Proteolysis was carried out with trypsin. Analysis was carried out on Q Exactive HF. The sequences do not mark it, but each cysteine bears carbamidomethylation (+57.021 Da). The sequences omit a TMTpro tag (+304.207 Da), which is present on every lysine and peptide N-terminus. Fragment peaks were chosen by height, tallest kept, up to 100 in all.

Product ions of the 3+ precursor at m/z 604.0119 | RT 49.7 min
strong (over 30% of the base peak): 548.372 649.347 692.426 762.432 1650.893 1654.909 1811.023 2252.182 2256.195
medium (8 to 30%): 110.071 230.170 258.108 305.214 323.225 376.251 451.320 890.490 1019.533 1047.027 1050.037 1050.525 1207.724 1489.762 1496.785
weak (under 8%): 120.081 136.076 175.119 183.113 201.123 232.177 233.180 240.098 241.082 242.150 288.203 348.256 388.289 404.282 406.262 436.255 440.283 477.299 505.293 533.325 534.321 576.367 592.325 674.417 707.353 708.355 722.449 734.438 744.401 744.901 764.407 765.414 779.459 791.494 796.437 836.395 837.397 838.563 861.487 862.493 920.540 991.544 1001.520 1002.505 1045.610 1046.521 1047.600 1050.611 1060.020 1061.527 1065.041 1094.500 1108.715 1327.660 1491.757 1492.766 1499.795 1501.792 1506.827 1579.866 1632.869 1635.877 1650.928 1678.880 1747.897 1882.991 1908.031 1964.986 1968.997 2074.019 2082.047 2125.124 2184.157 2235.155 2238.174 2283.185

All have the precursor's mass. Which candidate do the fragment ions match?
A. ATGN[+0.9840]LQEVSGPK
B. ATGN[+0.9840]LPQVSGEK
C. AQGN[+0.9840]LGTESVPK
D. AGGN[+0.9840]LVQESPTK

Choice A, ATGN[+0.9840]LQEVSGPK. How many b and y ions does each candidate match? 12 for A, 6 for B, 3 for C and 2 for D.

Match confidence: 0.99
Identified fragments:
305.214  intact tag
348.256  a1
376.251  b1
451.320  y1
477.299  b2
534.321  b3
548.372  y2
649.347  b4
674.417  y4-H2O
692.426  y4
734.438  a5
762.432  b5
791.494  y5
862.493  a6
890.490  b6
920.540  y6
991.544  a7
1001.520  b7-H2O
1002.505  b7-NH3
1019.533  b7